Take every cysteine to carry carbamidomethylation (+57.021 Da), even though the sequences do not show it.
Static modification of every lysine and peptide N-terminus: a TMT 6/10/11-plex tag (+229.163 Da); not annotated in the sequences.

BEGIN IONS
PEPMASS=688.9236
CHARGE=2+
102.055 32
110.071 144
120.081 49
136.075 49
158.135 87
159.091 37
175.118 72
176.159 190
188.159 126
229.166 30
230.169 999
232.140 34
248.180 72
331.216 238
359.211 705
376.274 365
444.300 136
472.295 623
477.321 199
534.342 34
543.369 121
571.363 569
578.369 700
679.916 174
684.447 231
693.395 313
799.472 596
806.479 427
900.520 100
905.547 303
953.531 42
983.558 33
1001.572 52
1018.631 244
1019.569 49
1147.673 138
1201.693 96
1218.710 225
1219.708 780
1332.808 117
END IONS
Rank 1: ELVLDTTK - very high, 99%
PTMs: only the fixed ones | Molecular formula: C56[13C]8H111N11[15N]2O19 | Error: -0.1 ppm | Explained intensity: 75% | Bond coverage: 7 of 7 | Protein match: GDP-L-fucose synthase (NEMVEDRAFT_v1g124032, A7SMS4) | Organism: Nematostella vectensis | Neutral mass: 1375.833 Da | Order not shown by the fragments: none
Interpreted peaks:
m/z 230.17: intact tag
m/z 359.21: b1
m/z 578.37: y3
m/z 472.30: b2
m/z 799.47: b5
m/z 571.36: b3
m/z 806.48: y5
m/z 376.27: y1
m/z 693.40: y4
m/z 905.55: y6
m/z 1018.63: y7
m/z 331.22: a1
m/z 684.45: b4
m/z 477.32: y2
m/z 679.92: precursor-H2O^2
m/z 444.30: a2
m/z 543.37: a3
m/z 900.52: b6
m/z 1001.57: b7
m/z 983.56: b7-H2O
m/z 102.06: imm(E)

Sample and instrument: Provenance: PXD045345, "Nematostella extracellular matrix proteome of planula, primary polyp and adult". The biological material was derived from Nematostella vectensis. Protease used: trypsin. These spectra were measured on Q Exactive.